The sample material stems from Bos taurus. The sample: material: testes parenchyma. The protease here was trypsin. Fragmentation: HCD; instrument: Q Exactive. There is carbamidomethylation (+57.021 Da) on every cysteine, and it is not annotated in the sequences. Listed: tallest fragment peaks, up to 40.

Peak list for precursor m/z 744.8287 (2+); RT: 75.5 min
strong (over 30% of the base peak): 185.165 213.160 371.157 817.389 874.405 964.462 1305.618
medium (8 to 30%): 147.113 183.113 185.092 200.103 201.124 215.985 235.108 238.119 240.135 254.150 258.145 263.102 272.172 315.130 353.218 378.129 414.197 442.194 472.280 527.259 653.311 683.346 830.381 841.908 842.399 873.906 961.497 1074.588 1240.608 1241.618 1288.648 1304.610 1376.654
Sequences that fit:
- DFDFFGQNQNTR (fairly confident, 90%)
Formula: C65H89N19O22 | Calculated monoisotopic mass: 1487.6430 Da | Share of listed intensity explained: 15% | From protein: DnaJ homolog subfamily B member 9 (DNAJB9, G3MZ88) | Protein positions: 121-132 | Protein's organism: Bos taurus
Explained peaks:
817.39  y7
964.46  y8
263.10  b2
378.13  b3
235.11  a2
Apparently also in the isolation window: AQDVLVQEMEVVK (2+), giving y1 147.11, b2 200.10, b3 315.13, b4 414.20, y8 961.50, y9 1074.59